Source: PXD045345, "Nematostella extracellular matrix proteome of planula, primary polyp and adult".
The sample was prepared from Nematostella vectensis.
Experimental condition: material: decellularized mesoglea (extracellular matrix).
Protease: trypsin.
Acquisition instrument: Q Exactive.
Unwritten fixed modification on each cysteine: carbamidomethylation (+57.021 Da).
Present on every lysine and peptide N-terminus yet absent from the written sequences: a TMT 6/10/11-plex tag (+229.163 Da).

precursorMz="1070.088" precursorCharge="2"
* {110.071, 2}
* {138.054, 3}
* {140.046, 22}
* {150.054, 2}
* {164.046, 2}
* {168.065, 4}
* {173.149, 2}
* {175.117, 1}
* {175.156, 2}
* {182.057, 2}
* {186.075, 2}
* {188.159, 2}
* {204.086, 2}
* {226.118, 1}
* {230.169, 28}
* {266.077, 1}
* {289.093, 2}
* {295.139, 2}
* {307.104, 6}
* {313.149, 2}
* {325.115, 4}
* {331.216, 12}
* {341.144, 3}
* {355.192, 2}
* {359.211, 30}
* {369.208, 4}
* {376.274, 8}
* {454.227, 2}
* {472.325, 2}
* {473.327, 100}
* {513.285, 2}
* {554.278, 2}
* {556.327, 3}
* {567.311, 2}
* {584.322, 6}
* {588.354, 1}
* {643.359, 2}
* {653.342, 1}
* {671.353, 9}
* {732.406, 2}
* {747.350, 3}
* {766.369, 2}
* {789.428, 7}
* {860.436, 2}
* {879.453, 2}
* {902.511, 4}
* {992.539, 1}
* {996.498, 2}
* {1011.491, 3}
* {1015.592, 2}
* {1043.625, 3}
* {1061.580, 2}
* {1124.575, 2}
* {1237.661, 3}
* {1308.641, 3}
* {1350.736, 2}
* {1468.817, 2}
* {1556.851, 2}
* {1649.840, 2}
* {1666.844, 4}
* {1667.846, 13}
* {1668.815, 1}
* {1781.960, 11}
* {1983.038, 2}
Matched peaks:
internal PGA 226.118
tag ion 230.169
internal PGAS 313.149
a1 331.216
internal PGGE 341.144
b1 359.211
y1 376.274
internal PGGEL 454.227
y2 473.327
b3 513.285
y9-NH3^2 556.327
internal PGGELL 567.311
b4 584.322
y3 588.354
a5 643.359
b5-H2O 653.342
b5 671.353
y5 732.406
y6 789.428
y7 902.511
b9 1011.491
y8 1015.592
prec-NH3^2 1061.580
b10 1124.575
b11 1237.661
b12 1350.736
y13 1468.817
b16 1666.844
Candidate: EPGASPGGELLLGGSDPK
Reliability: 0.99
Theoretical neutral mass: 2138.1625 Da
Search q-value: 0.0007
Order not shown by the fragments: P2-G3, P6-E9, G14-S15